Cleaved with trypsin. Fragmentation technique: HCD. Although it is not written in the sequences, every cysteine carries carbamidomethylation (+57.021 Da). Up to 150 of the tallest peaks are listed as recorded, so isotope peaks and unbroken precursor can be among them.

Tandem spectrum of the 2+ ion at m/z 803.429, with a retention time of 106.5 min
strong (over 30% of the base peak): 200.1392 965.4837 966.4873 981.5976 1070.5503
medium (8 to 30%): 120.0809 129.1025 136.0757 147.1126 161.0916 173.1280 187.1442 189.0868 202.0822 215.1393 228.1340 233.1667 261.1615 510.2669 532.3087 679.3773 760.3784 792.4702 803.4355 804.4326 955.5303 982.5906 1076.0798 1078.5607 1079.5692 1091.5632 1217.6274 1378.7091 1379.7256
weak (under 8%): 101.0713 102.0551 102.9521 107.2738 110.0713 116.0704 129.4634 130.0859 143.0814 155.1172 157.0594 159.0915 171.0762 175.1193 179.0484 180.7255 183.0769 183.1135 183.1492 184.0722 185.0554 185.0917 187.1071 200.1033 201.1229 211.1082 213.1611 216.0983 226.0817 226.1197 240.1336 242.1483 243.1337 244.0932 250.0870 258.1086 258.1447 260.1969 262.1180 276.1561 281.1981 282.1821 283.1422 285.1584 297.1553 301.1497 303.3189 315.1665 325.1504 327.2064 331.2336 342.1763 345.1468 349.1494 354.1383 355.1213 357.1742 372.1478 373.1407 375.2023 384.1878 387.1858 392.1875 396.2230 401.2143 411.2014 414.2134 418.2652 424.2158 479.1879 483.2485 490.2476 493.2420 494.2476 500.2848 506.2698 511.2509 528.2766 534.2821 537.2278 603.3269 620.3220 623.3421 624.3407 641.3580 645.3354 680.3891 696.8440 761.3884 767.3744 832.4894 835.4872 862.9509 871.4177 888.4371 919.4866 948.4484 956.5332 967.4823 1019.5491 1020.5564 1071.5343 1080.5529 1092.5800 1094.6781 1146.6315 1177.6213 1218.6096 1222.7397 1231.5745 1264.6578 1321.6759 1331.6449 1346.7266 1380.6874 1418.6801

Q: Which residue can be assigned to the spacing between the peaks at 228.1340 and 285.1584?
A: The distance between the peaks is 57.0244, which fits the residue mass of glycine (G), 57.0215.

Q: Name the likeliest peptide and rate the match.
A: NIGGSVIPTFNPSFR (99%)

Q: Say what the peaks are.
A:
965.48 y8
966.49 y8 13C
200.14 a2
120.08 Imm-F
228.13 b2
1378.71 y13
1078.56 y9
202.08 GGS internal
1079.57 y9 13C
510.27 b6-18
528.28 b6
1177.62 y10
623.34 b7-18
1321.68 y12
967.48 y8 13C2
342.18 b4
506.27 y4
511.25 b6-17
483.25 y8^2
411.20 b5-18
325.15 b4-17
767.37 y6
624.34 b7-18 13C
184.07 GGS-18 internal
211.11 b2-17
301.15 GGSV internal
175.12 y1
285.16 b3
392.19 y3-17
948.45 y8-17
500.28 a6
1264.66 y11
620.32 y5
315.17 IGGS internal
641.36 b7